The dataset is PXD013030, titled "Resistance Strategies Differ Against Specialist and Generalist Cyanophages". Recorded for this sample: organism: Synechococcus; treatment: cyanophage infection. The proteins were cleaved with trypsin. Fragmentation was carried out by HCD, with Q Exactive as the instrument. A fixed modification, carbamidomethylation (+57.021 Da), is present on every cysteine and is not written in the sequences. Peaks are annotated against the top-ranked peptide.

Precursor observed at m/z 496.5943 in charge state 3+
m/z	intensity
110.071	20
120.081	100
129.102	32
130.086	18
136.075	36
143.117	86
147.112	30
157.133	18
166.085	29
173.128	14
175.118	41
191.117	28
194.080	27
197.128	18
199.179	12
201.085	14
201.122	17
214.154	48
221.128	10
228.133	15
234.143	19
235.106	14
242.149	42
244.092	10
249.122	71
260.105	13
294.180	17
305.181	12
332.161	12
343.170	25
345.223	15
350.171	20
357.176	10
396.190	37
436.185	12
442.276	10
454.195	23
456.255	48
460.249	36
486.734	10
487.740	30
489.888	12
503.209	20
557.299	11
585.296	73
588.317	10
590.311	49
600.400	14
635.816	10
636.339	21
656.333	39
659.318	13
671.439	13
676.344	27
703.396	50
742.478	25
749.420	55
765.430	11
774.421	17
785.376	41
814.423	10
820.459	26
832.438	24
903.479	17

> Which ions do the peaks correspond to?
y1 +K = 147.112 | y2 +S = 234.143 | y5 +NEL = 590.311 | y6 +I = 703.396 | y7 +E = 832.438 | y8 +A = 903.479 | b3 +RDA = 343.170 | b4 +L = 456.255 | b5 +E = 585.296 | b6 +A = 656.333 | b7 +E = 785.376 | y1-H2O = 129.102 | y1-NH3 = 130.086 | y7-H2O = 814.423 | a5 = 557.299 | int. EIN = 357.176

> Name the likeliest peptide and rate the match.
RDALEAEINELSK
Assignment confidence: 99%

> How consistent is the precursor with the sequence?
The calculated value is m/z 496.5949, and the resulting error is -1.1 ppm.

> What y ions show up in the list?
y1, y2, y5, y6, y7 and y8.